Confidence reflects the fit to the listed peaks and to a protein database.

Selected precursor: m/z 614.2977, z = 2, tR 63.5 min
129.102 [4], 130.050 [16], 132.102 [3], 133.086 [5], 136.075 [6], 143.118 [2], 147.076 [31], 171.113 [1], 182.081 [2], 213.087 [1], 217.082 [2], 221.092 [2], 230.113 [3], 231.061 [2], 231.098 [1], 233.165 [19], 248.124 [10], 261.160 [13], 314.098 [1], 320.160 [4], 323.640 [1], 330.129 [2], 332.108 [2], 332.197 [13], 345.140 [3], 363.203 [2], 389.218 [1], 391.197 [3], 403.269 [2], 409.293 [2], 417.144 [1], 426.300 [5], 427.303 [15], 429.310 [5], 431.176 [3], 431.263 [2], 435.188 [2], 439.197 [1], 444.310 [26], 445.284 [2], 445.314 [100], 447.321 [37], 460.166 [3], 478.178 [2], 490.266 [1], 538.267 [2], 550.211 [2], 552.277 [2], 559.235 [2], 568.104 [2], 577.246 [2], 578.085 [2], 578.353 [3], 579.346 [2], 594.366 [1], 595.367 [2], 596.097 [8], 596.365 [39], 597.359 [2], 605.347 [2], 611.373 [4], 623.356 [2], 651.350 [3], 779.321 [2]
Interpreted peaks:
130.050  y1-NH3
136.075  Imm-Y
147.076  y1
230.113  y2-H2O
231.098  y2-NH3
233.165  a2
248.124  y2
261.160  b2
314.098  DDT-H2O internal
320.160  VGY internal
330.129  VDD internal
332.108  DDT internal
332.197  b3
345.140  y3-H2O
391.197  AVGY internal
403.269  a4
431.176  VDDT internal
431.263  b4
435.188  GYVD internal
460.166  y4-H2O
478.178  y4
559.235  y5-H2O
577.246  y5
623.356  a6
651.350  b6
779.321  y7-H2O
Likeliest peptide: FIAVGYVDDTQ
Confidence: confident, 99%
Other contenders: none close
Formula: C56H82N12O19; Calculated monoisotopic mass: 1226.5819 Da; Precursor mass error: -0.9 ppm; Intensity explained: 34%; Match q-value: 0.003; Organism: Homo sapiens; Observed mass: 1226.581 Da

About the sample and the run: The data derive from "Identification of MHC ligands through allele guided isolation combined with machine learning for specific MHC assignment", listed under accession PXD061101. The sample comes from Homo sapiens. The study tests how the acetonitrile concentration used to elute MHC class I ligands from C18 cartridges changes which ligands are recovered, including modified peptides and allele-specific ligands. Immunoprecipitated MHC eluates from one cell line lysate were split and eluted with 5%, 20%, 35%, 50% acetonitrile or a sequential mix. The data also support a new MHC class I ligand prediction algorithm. Conditions of this sample: strain: LP-1; material: cell line MHC class I immunopeptides; extract: 20% acetonitrile C18 elution. Digestion enzyme: none used. Instrument: Q Exactive, HCD.